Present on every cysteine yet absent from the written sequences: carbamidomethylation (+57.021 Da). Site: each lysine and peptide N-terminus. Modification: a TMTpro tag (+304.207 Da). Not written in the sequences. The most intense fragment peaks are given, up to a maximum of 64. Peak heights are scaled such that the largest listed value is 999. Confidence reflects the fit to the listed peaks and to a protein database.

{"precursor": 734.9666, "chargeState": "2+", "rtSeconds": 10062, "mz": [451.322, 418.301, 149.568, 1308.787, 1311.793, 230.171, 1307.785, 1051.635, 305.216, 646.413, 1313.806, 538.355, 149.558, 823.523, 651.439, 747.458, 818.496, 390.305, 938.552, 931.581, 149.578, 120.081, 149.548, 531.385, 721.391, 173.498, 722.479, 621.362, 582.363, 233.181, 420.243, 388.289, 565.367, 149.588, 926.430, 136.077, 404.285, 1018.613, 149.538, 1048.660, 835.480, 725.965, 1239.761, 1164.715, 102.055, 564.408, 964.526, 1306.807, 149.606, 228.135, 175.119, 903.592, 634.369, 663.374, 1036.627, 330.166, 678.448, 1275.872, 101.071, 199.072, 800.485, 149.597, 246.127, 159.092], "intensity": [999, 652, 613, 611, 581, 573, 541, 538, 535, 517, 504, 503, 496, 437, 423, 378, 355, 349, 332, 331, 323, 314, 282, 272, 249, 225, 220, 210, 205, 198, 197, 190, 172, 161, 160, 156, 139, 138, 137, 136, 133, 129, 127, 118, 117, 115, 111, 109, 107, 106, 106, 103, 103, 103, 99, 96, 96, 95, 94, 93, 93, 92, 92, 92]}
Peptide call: ILDTALSK - near certain
PTMs: only the fixed ones | Chemical formula: C54[13C]14H119N11[15N]4O19 | Monoisotopic mass: 1467.9158 Da | Precursor mass error: +2.0 ppm | Backbone bonds with an ion: 7 of 7 | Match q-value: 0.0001 | Taxon: Mus musculus | Neutral mass: 1467.919 Da | Order not fixed by the main ion series: none
Assignments:
mz,ion
451.322,y1
538.355,y2
651.439,y3
722.479,y4
823.523,y5
938.552,y6
1051.635,y7
418.301,b1
531.385,b2
646.413,b3
747.458,b4
818.496,b5
931.581,b6
1018.613,b7
800.485,b5-H2O
390.305,a1
903.592,a6
725.965,precursor-H2O^2
330.166,int(LDT)
305.216,cleaved tag

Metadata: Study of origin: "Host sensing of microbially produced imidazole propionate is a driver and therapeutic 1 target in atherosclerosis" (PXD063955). Species sampled: Mus musculus. Digestion of the proteins employed trypsin. Fragmentation by HCD; spectra measured on Orbitrap Fusion.